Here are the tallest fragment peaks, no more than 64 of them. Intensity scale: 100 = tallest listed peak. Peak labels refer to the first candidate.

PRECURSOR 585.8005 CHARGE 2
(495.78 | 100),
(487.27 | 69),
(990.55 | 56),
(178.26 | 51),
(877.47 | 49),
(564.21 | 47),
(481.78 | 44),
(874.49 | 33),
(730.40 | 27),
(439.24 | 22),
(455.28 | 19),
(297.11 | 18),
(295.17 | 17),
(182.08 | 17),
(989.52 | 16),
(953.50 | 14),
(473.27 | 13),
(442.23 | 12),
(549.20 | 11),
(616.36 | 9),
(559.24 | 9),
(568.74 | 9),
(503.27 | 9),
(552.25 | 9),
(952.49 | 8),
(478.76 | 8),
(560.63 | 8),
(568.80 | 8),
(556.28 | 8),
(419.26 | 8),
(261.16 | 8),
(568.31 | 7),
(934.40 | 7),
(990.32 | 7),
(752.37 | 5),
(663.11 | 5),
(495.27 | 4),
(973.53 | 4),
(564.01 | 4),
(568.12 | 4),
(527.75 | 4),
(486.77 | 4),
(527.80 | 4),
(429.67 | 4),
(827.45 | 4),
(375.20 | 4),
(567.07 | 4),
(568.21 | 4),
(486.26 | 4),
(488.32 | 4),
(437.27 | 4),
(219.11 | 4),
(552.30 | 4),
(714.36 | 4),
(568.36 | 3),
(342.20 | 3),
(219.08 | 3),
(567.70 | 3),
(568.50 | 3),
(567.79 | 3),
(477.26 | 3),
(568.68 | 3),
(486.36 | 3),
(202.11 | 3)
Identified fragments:
m/z 874.49: b(7)
m/z 297.11: y(2)
m/z 182.08: y(1)
m/z 989.52: b(8)
m/z 952.49: y(7)
m/z 752.37: y(5)
m/z 495.27: b(8)^2
m/z 486.26: b(8)-H2O^2
m/z 219.11: b(2)
Best candidate: FATVRWIDY (0.90)
Calculated monoisotopic mass: 1169.5869 Da
Error: -0.4 ppm
From protein: Lysine-specific demethylase 4C (KDM4C, Q9H3R0)
Position in protein: 293-301
Stretches of unproven order: F1-A2, T3-V4, R5-I7
Likely interfering peptide: AFQRLNFLY, charge 2, m/z 586.32; its peaks: y(2) 295.17, y(3) 442.23, b(4) 503.27, y(4) 556.28, b(5) 616.36, b(6) 730.40, b(7) 877.47, b(8) 990.55

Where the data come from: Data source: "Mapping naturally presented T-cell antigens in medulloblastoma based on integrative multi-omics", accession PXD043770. The material is from Homo sapiens. Conditions of this sample: material: brain tumor tissue; clinical group: medulloblastoma; extract: HLA class I immunoprecipitation (W6/32). Digestion: none; peptides measured without protease treatment. Fragmentation was carried out by CID, with Orbitrap Fusion Lumos as the instrument.